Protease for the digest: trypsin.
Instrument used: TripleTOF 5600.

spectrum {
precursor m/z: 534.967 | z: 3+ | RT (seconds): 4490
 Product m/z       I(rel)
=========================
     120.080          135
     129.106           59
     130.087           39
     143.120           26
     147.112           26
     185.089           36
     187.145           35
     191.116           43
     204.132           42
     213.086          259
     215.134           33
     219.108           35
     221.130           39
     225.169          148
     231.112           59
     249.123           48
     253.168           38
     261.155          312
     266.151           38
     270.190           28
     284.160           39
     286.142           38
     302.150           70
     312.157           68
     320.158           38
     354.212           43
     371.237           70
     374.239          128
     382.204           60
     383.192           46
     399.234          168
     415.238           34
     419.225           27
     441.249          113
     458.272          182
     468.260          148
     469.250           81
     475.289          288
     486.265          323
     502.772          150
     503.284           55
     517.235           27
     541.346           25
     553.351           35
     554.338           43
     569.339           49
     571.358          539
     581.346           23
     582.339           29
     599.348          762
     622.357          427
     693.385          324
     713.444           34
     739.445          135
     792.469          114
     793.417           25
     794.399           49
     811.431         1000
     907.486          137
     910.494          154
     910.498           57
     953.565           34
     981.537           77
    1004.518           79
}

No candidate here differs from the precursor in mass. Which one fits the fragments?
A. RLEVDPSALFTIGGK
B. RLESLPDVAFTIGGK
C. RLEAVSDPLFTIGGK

It is B, RLESLPDVAFTIGGK. Totals of matched b and y ions: 9 for A, 17 for B and 10 for C.

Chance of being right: 99%
Fragment matches:
811.431 b7
599.348 b5
571.358 a5
622.357 y6
693.385 y7
486.265 b4
261.155 y3
475.289 y5
213.086 int(PD)
458.272 a4
399.234 b3
502.772 y10++
468.260 b4-H2O
907.486 y9
120.080 immonium F
374.239 y4
792.469 y8
981.537 b9
371.237 a3
302.150 int(AFT-H2O)
312.157 int(PDV)
382.204 b3-NH3
231.112 int(FT-H2O)
910.498 b8
794.399 b7-NH3
249.123 int(FT)
383.192 int(PDVA)
191.116 b3-H2O++
204.132 y2
130.087 y1-NH3
253.168 b2-NH3
320.158 int(AFT)
185.089 int(PD-CO)
270.190 b2
419.225 int(VAFT)
147.112 y1
793.417 b7-H2O
581.346 b5-H2O